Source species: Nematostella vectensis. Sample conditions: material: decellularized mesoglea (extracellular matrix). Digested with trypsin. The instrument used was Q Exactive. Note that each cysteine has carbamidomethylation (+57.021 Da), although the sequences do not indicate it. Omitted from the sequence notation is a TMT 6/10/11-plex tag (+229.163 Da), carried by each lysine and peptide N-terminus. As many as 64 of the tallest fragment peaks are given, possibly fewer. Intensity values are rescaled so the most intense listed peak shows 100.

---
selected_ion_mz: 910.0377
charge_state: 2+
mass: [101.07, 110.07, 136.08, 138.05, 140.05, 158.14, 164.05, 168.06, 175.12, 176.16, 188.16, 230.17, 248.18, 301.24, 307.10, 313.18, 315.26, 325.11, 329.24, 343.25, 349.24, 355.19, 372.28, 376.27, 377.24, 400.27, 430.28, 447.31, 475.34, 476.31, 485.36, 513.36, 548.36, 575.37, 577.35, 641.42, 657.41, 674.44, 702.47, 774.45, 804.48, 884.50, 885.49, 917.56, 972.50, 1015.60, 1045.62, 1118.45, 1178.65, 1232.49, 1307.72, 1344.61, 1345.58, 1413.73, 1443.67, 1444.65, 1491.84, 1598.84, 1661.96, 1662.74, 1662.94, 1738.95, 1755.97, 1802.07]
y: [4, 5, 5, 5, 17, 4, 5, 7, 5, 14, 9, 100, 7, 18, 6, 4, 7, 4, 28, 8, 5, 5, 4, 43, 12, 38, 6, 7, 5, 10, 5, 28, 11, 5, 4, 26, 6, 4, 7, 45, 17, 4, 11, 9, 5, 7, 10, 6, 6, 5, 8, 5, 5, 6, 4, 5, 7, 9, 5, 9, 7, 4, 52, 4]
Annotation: {"376.27": "y1", "447.31": "y2", "548.36": "y3", "774.45": "y5", "1015.60": "y7", "1178.65": "y8", "329.24": "b1", "400.27": "b2", "513.36": "b3", "641.42": "b4", "804.48": "b5", "917.56": "b6", "1045.62": "b7", "430.28": "y2-NH3", "884.50": "y6-H2O", "885.49": "y6-NH3", "301.24": "a1", "372.28": "a2", "485.36": "a3", "313.18": "AIQ internal", "101.07": "Q immonium", "136.08": "Y immonium", "230.17": "whole tag"}
Best match: VAIQYIQPETAK
Probability correct: 99%
Alternative assignments: none
Monoisotopic mass: 1818.0657 Da
Precursor mass error: -2.7 ppm
Intensity explained: 58%
Backbone bonds with an ion: 10 of 11
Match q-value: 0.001
Neutral mass: 1818.061 Da